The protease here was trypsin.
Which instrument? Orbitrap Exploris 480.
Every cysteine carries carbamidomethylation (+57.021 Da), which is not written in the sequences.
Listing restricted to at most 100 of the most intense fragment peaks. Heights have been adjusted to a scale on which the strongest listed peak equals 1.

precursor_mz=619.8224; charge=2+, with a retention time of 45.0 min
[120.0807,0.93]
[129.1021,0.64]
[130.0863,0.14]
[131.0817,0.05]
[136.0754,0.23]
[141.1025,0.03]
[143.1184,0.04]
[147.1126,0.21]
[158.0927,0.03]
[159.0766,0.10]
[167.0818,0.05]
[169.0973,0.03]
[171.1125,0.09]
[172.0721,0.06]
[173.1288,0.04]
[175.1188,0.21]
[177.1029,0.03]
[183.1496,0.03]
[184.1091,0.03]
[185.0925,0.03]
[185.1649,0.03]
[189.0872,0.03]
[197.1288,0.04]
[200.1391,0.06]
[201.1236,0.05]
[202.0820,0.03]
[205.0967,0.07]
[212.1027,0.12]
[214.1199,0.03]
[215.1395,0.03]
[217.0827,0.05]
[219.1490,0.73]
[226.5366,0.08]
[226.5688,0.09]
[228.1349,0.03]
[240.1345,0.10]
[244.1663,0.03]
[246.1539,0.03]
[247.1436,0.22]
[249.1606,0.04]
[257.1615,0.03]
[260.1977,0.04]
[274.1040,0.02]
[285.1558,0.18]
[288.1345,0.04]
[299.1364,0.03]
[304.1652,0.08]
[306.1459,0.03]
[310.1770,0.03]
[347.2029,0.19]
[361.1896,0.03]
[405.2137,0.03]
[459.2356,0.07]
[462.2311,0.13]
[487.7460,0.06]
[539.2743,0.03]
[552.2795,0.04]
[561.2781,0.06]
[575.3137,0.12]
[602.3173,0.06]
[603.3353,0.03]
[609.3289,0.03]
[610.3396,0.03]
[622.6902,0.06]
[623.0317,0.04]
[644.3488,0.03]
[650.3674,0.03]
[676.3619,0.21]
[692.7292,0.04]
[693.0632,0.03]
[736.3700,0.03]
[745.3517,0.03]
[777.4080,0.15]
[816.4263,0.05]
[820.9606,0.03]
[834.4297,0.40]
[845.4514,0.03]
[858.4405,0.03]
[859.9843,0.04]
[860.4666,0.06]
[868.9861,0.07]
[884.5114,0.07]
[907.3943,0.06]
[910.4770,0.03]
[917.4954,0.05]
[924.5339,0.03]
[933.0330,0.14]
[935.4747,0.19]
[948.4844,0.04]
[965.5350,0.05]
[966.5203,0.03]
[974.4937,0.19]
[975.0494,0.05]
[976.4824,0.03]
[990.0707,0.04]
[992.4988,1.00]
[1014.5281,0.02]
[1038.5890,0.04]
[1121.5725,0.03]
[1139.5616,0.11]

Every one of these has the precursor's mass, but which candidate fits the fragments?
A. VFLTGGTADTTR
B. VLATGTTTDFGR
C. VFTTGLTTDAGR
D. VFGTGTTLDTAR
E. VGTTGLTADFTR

VFGTGTTLDTAR, listed as D.

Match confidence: almost certain, 99%
Fragment assignments: 120.0807 -> imm. F; 131.0817 -> internal GT-CO; 158.0927 -> y1-NH3; 159.0766 -> internal GT; 175.1188 -> y1; 177.1029 -> internal FG-CO; 189.0872 -> internal DT-CO; 197.1288 -> internal TL-H2O; 205.0967 -> internal FG; 215.1395 -> internal TL; 217.0827 -> internal DT; 219.1490 -> a2; 246.1539 -> y2; 247.1436 -> b2; 288.1345 -> internal FGT-H2O; 304.1652 -> b3; 306.1459 -> internal FGT; 347.2029 -> y3; 405.2137 -> b4; 459.2356 -> y9-H2O²⁺; 462.2311 -> b5; 487.7460 -> y10-H2O²⁺; 561.2781 -> y11-H2O²⁺; 575.3137 -> y5; 676.3619 -> y6; 777.4080 -> b8; 816.4263 -> y8-H2O; 834.4297 -> y8; 935.4747 -> y9; 974.4937 -> y10-H2O; 992.4988 -> y10; 1139.5616 -> y11